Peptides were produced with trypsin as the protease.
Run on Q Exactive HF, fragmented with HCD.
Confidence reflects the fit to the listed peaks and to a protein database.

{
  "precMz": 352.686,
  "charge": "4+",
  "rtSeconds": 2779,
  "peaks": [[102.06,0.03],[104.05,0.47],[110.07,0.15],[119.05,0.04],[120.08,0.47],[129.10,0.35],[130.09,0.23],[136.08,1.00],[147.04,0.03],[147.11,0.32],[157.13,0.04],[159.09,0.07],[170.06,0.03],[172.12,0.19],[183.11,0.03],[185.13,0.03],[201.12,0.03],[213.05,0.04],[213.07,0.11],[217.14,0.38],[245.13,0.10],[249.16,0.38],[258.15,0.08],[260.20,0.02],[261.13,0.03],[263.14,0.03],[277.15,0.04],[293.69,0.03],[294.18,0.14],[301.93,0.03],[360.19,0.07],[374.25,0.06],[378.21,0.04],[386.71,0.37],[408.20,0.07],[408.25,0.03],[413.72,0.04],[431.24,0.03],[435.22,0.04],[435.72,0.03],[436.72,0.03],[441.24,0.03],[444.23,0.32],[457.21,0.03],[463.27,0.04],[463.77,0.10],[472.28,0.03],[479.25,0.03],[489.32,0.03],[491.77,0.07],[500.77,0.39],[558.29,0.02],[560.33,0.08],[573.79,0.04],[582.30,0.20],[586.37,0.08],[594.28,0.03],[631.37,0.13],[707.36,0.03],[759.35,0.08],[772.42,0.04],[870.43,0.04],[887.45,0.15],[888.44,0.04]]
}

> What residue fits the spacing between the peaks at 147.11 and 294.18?
They sit 147.07 apart, and that matches phenylalanine (F) (residue mass 147.07).

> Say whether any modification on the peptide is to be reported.
No.

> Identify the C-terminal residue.
Lysine, written K.

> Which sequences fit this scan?
1. MLYLDGQRHFK (99%)

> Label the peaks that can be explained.
147.11  y1 +K
294.18  y2 +F
431.24  y3 +H
772.42  y6 +GQR
386.71  y6(2+)
258.15  y6(3+)
887.45  y7 +D
444.23  y7(2+)
500.77  y8(2+) +L
582.30  y9(2+) +Y
245.13  b2 +ML
408.20  b3 +Y
129.10  y1-18
130.09  y1-17
277.15  y2-17
378.21  y6-17(2+)
870.43  y7-17
435.22  y7-18(2+)
435.72  y7-17(2+)
491.77  y8-18(2+)
573.79  y9-17(2+)
217.14  a2
441.24  internal-RHF
457.21  internal-DGQR
479.25  internal-GQRH
104.05  imm(M)
110.07  imm(H)
120.08  imm(F)
136.08  imm(Y)

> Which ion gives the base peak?
At m/z 136.08: imm(Y), corresponding to the immonium ion of tyrosine.

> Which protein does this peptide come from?
Acyl-coenzyme A thioesterase 9, mitochondrial (Acot9, Q9R0X4), residues 413 to 423 (shared; other genes: 1).

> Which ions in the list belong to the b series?
b2 and b3.

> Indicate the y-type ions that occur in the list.
y1, y2, y3, y6, y7, y8 and y9.